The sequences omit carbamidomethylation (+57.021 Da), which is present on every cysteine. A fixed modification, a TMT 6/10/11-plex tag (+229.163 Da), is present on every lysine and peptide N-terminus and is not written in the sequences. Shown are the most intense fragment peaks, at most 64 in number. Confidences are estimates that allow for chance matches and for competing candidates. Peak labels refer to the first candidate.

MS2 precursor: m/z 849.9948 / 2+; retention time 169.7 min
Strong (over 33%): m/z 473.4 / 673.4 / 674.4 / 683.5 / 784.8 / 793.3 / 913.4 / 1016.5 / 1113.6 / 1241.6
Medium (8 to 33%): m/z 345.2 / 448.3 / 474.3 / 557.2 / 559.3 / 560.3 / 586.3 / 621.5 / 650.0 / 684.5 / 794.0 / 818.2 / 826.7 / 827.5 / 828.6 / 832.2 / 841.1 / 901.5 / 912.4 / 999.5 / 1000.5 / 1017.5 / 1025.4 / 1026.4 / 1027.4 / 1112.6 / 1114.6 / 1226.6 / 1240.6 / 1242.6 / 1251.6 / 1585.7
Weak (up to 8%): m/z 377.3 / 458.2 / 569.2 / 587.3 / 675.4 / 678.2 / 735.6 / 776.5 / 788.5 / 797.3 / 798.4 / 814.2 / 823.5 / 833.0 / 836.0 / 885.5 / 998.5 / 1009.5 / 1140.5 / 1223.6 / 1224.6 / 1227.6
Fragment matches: 1016.5 is b7, 683.5 is y4, 473.4 is y2, 1113.6 is b8, 1226.6 is b9, 1017.5 is b7 isotope, 1251.6 is y9, 999.5 is b7-NH3, 586.3 is y3, 448.3 is b2, 474.3 is y2 isotope, 841.1 is prec-H2O^2+, 684.5 is y4 isotope, 1114.6 is b8 isotope, 901.5 is b6, 1227.6 is b9 isotope, 377.3 is b1, 798.4 is y5, 998.5 is b7-H2O, 788.5 is b5
Rank 1: FAPENLDPIPK
Confidence: very strong
Calculated mass: 1697.9758 Da; Precursor mass error: -0.4 ppm; Cleavages seen: 7 of 10; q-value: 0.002; Protein: Inter-alpha-trypsin inhibitor heavy chain H2 (Itih2, Q61703); Observed mass: 1697.975 Da; Termini: one end was not made by the enzyme

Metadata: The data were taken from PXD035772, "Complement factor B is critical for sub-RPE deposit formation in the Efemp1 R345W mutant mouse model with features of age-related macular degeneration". The sample analysed here came from Mus musculus. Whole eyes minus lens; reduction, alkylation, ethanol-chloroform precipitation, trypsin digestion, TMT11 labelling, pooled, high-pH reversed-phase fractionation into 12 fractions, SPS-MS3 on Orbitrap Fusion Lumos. The proteins had been digested by trypsin. Instrument: Orbitrap Fusion Lumos (fragmentation by CID). Fragment m/z values are accurate only to about 0.5.